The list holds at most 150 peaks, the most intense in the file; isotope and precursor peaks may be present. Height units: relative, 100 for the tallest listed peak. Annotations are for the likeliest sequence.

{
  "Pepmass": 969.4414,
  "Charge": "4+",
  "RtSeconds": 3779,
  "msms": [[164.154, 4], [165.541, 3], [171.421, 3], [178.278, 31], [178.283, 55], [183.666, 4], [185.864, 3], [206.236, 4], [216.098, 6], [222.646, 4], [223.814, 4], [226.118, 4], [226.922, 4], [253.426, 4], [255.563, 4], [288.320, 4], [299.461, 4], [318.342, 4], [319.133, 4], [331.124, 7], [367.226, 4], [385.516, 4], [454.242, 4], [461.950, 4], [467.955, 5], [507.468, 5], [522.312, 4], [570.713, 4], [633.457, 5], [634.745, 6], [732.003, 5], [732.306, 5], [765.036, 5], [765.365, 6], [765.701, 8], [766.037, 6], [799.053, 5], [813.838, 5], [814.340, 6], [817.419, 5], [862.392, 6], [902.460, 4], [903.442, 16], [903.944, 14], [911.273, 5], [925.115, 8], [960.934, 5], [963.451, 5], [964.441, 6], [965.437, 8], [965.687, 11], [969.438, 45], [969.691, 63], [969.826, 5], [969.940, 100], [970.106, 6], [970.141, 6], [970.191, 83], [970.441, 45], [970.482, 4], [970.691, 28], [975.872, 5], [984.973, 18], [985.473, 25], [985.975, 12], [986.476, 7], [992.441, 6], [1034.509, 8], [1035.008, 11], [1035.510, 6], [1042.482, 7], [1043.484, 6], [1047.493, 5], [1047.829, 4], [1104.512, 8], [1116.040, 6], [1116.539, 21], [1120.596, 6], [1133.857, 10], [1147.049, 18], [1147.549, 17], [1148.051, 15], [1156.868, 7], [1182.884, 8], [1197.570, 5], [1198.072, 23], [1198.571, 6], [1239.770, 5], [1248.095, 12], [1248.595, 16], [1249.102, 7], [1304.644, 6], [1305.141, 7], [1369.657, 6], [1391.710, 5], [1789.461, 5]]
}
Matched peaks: y14^2 (817.419), y16^2 +GD (903.442), y17^2 +Y (984.973), y18^2 +V (1034.509), y19^2 +Y (1116.040), y20^2 +Y (1197.570), y21^2 +T (1248.095), y22^2 +L (1304.644), b2 +SQ (216.098), b3 +D (331.124), prec^4 (969.438), y16^2 isotope (903.944), prec^4 isotope (969.691), prec^4 2nd isotope (969.940), prec^4 3rd isotope (970.191), y17^2 isotope (985.473), y17^2 2nd isotope (985.975), y17^2 3rd isotope (986.476), y18^2 isotope (1035.008), y18^2 2nd isotope (1035.510), y21^2 isotope (1248.595), y21^2 2nd isotope (1249.102), y22^2 isotope (1305.141)
Rank 1: SQDFSSSGNNNELTYYVYGDSENDIKDTVKDIEK, good, 90%
Chemical formula: C165H248N42O66
Theoretical neutral mass: 3873.7341 Da
Error: +0.6 ppm
Protein match: Swarming motility protein SwrC (swrC, O31501)
Taxon: Bacillus subtilis
Measured neutral mass: 3873.736 Da

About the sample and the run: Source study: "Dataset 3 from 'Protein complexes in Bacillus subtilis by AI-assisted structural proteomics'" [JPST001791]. The sample was obtained from Bacillus subtilis subsp. subtilis str. 168. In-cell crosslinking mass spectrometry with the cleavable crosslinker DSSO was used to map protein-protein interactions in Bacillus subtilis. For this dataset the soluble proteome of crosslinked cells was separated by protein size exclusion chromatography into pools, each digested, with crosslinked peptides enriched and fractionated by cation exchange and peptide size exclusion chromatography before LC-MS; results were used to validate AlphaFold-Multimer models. Recorded for this sample: strain: 168; material: cells, soluble proteome; treatment: in-cell crosslinking with DSSO; extract: crosslinked peptides enriched by cation exchange and size exclusion chromatography. The proteins underwent trypsin digestion. Analysis was carried out on Orbitrap Fusion Lumos.